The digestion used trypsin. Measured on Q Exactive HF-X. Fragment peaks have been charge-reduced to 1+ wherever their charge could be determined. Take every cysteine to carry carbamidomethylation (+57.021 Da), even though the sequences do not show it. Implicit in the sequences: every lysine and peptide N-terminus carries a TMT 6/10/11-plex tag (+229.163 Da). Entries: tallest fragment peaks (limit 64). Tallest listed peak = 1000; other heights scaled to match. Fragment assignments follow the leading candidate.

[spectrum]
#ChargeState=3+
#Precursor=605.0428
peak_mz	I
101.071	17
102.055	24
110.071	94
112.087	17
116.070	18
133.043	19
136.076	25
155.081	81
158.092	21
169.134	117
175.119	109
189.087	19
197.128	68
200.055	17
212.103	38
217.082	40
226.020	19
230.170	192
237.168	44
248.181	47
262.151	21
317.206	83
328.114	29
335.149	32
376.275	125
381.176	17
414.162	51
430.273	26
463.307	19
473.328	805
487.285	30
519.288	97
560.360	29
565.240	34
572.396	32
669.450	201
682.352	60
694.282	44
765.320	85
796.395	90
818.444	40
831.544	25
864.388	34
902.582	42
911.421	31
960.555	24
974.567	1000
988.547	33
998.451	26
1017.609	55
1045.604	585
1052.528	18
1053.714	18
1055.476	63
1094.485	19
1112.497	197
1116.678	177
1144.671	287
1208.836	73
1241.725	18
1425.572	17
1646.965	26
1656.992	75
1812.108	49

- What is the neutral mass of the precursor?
  By the relation M = (m/z − 1.00728) × 3, M is 1812.107 Da.

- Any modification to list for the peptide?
  The answer is no.

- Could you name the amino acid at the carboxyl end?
  K (lysine).

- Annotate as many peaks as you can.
  974.567 (b5), 473.328 (y2), 1045.604 (b6), 1144.671 (b7), 669.450 (y4), 230.170 (intact tag), 1116.678 (a7), 376.275 (y1), 169.134 (int VP-CO), 197.128 (int VP), 1017.609 (a6), 237.168 (y2++), 572.396 (y3), 430.273 (b4++), 1241.725 (b8), 101.071 (immonium Q)

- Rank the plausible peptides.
  KSGQDAVPVPK [secure]